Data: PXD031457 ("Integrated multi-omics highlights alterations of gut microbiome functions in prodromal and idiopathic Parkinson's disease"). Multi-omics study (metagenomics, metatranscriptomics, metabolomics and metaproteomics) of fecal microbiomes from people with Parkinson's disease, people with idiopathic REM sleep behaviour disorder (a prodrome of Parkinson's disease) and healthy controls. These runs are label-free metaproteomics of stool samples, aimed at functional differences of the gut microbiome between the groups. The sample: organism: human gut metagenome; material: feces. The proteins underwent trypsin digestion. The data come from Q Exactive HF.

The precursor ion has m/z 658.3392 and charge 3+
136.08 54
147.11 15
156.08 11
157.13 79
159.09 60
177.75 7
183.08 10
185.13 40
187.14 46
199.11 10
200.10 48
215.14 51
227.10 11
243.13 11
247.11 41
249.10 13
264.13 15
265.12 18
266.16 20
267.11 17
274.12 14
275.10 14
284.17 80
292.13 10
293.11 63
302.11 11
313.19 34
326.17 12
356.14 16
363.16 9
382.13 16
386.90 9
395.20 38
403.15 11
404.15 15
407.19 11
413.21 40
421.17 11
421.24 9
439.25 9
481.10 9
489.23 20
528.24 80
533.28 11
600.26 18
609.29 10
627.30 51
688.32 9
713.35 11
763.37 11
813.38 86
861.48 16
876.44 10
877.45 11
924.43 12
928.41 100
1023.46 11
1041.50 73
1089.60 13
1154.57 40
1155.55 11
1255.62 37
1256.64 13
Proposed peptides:
#1 LAQYELTLLDWVDEHK | near certain, 99%
Matched intensity: 79%
Cleavages seen: 12 of 15
Neutral mass: 1971.996 Da
Residues the ladder does not order: L1-A2, Y4-L6
Peak annotations: 136.08: imm. Y; 147.11: y1; 157.13: a2; 159.09: imm. W; 185.13: b2; 187.14: internal LT-CO; 200.10: internal AQ; 215.14: internal LT; 243.13: internal EL; 249.10: internal EH-H2O; 264.13: internal QY-CO; 265.12: internal YE-CO; 266.16: y2-H2O; 267.11: internal EH; 274.12: internal DW-CO; 275.10: internal YE-H2O; 284.17: y2; 292.13: internal QY; 293.11: internal YE; 302.11: internal DW; 313.19: b3; 382.13: internal DEH; 395.20: y3-H2O; 407.19: y6++; 413.21: y3; 421.17: internal QYE; 528.24: y4; 609.29: y5-H2O; 627.30: y5; 813.38: y6; 928.41: y7; 1023.46: y8-H2O; 1041.50: y8; 1154.57: y9; 1255.62: y10